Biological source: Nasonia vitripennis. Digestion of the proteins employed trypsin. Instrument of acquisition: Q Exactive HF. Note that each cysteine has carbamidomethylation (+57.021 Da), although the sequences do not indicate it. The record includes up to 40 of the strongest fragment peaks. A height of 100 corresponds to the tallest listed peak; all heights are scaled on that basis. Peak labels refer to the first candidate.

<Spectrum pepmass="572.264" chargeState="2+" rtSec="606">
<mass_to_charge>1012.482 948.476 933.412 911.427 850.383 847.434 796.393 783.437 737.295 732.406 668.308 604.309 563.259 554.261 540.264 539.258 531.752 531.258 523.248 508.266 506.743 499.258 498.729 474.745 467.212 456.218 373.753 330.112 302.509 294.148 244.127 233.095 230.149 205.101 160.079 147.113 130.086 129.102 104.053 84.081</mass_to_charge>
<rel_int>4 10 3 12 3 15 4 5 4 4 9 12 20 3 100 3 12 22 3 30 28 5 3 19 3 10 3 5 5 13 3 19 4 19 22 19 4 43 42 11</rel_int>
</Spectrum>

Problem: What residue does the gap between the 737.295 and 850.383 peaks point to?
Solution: A residue mass of 113.084, that of leucine or isoleucine (L/I), matches the observed gap of 113.088.

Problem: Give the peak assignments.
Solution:
147.113	y1
294.148	y2
554.261	y4
668.308	y5
796.393	y6
911.427	y7
456.218	y7++
1012.482	y8
506.743	y8++
233.095	b2
737.295	b6
850.383	b7
129.102	y1-H2O
130.086	y1-NH3
230.149	y2-CH4SO
604.309	y5-CH4SO
732.406	y6-CH4SO
847.434	y7-CH4SO
948.476	y8-CH4SO
474.745	y8-CH4SO++
330.112	b3-H2O
933.412	b8-CH4SO
205.101	a2
540.264	parent-CH4SO++
563.259	parent-H2O++
84.081	immonium K-NH3
104.053	immonium M

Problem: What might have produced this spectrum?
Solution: MTDKNM(ox)LM(ox)K
Probability: 0.99